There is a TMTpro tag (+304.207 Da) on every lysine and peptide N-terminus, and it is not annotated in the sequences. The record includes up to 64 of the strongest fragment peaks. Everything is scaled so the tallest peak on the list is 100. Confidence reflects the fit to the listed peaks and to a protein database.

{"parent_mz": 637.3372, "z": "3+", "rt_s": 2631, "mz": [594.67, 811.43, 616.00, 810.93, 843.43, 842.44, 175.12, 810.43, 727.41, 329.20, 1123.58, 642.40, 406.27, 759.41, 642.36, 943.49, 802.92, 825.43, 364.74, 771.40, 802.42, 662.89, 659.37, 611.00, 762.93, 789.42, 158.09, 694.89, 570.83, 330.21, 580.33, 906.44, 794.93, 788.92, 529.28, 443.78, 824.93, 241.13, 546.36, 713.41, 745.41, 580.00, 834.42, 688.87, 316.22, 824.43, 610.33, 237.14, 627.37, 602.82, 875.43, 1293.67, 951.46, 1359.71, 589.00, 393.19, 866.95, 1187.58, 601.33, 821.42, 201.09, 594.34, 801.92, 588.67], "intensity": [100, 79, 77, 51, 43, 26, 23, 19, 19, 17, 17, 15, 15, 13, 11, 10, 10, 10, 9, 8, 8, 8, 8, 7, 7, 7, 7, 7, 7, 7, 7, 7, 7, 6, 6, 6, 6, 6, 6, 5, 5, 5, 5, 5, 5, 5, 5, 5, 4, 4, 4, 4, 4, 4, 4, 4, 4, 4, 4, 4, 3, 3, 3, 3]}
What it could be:
  TPRPM[Oxidation]TAELAEAM[Oxidation]R (probable, 90%)
Elemental formula: C73[13C]7H137N21[15N]2O26S2
Error: +9.2 ppm
Cleavages seen: 9 of 13
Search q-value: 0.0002
Species: Mus musculus
Peak annotations: {"158.09": "y1-NH3", "175.12": "y1", "329.20": "y3-CH4SO", "330.21": "b3(2+)", "393.19": "y3", "406.27": "b1", "529.28": "y5-CH4SO", "602.82": "b8(2+)", "616.00": "precursor-CH4SO(3+)", "642.36": "y6-CH4SO", "642.40": "b3-NH3", "659.37": "b9(2+)", "694.89": "b10(2+)", "759.41": "b11(2+)", "771.40": "y7-CH4SO", "794.93": "b12(2+)", "842.44": "y8-CH4SO", "906.44": "y8", "943.49": "y9-CH4SO", "1187.58": "y11-CH4SO"}

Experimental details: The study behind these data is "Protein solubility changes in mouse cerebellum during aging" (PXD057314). The material is from Mus musculus. Sample conditions: run type: fraction series; material: cerebellum; fraction: 42. The sample was digested using trypsin. Spectra were acquired by HCD fragmentation; the instrument was Orbitrap Exploris 480.